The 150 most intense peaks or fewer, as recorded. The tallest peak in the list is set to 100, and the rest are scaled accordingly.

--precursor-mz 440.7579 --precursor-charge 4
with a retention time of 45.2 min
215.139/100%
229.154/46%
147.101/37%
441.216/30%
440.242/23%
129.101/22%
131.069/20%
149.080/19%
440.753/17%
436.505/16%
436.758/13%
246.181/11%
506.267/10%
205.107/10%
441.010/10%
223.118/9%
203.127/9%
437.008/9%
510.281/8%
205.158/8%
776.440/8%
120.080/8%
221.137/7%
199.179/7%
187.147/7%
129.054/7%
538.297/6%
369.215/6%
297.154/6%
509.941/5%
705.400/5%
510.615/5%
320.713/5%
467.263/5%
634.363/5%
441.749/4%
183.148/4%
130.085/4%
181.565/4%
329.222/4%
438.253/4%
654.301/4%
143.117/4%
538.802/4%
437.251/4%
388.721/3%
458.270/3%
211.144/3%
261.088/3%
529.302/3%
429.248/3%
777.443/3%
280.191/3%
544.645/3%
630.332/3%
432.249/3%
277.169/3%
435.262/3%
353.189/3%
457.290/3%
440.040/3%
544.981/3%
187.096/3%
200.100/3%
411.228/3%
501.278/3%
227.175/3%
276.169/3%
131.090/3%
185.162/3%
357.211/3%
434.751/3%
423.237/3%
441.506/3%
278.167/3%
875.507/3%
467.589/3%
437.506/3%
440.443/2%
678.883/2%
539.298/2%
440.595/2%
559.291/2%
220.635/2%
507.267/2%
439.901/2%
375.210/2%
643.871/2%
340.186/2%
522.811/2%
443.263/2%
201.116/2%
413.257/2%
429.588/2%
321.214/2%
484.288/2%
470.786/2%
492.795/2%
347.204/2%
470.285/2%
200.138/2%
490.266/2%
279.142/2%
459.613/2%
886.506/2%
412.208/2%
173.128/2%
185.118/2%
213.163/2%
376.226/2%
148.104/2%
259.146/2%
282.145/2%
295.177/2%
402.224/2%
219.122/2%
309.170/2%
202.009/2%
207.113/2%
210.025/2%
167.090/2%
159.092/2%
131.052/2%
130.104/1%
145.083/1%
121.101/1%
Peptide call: KFKAPLEAVAAKMEVK (confidence 0.99)
Mods: none | Elemental formula: C81H138N20O21S | Monoisotopic mass: 1759.0066 Da | Explained intensity: 28% | Protein match: Secretoglobin family 1D member 1 (SCGB1D1, O95968) | Position in protein: 48-63 | Taxon: Homo sapiens | Neutral mass: 1759.002 Da | Order not shown by the fragments: P5-L6, E7-A8, M13-E14, V15-K16
Peak labels: 120.080 = imm F, 130.085 = y1-NH3, 229.154 = b6 3+, 246.181 = y2, 259.146 = b2-NH3, 276.169 = b2, 278.167 = b5-NH3 2+, 309.170 = y5-NH3 2+, 340.186 = int PLE, 357.211 = y3-H2O, 376.226 = b11 3+, 388.721 = y7 2+, 411.228 = int APLE, 429.248 = y12 3+, 434.751 = b8-NH3 2+, 436.505 = prec-NH3 4+, 436.758 = prec-NH3 4+ isotope, 437.008 = prec-NH3 4+ 2nd isotope, 438.253 = y8 2+, 443.263 = b8 2+, 457.290 = b4-H2O, 458.270 = b4-NH3, 484.288 = b9-NH3 2+, 492.795 = b9 2+, 506.267 = y4, 507.267 = y4 isotope, 538.297 = y10 2+, 538.802 = y10 2+ isotope, 539.298 = y10 2+ 2nd isotope, 544.645 = y15 3+, 544.981 = y15 3+ isotope, 634.363 = y5, 678.883 = y13 2+, 705.400 = y6, 776.440 = y7, 777.443 = y7 isotope, 875.507 = y8

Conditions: Material from Homo sapiens was analysed. Sample conditions: material: tear fluid; extract: endogenous peptides (10 kDa filtrate). The peptides were not produced by a protease digestion step. Recorded with HCD fragmentation (instrument: Orbitrap Eclipse).